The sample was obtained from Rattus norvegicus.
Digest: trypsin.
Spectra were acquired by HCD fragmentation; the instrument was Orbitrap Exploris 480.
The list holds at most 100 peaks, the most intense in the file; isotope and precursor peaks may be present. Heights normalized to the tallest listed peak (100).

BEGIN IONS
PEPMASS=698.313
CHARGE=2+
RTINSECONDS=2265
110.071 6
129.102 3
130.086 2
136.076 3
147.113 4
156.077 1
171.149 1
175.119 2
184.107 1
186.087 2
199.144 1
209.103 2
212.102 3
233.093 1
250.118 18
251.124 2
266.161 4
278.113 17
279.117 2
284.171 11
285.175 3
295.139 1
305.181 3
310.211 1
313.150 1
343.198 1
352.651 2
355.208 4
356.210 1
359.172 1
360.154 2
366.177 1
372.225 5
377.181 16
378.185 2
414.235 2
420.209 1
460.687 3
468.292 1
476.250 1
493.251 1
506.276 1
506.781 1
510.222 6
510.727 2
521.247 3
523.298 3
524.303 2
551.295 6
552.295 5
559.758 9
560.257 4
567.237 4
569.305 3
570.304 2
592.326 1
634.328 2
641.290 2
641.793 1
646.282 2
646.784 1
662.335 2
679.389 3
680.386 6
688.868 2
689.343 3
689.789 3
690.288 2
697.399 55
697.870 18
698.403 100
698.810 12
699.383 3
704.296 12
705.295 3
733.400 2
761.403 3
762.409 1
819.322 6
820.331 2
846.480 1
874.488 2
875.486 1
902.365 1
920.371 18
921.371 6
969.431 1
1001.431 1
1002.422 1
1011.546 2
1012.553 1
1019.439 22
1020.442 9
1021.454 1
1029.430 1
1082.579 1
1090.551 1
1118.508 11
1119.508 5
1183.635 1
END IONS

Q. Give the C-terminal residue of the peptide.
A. Arginine [R].

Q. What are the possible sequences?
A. {"NYVVTDHGSC(mmts)VR": "secure, 99%"}

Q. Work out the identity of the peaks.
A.
175.119  y1 +R
567.237  y5
704.296  y6 +H
352.651  y6++
819.322  y7 +D
920.371  y8 +T
460.687  y8++
1019.439  y9 +V
1118.508  y10 +V
559.758  y10++
641.290  y11++ +Y
278.113  b2 +NY
377.181  b3 +V
476.250  b4 +V
902.365  y8-H2O
1001.431  y9-H2O
359.172  b3-H2O
360.154  b3-NH3
250.118  a2
171.149  int(VV-CO)
199.144  int(VV)
110.071  imm. H
136.076  imm. Y
251.124  a2 M+1
279.117  b2 M+1
378.185  b3 M+1
560.257  y10++ M+1
641.793  y11++ M+1
705.295  y6 M+1
820.331  y7 M+1
921.371  y8 M+1
1020.442  y9 M+1
1021.454  y9 M+2
1119.508  y10 M+1

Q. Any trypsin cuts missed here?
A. Missed sites: 0.

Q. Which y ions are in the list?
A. y1, y5, y6, y7, y8, y9, y10 and y11.

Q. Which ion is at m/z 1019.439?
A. Peak at m/z 1019.439, assigned y9: the last 9 residues (VTDHGSCVR), charge 1+.

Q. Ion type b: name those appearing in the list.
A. b2, b3 and b4.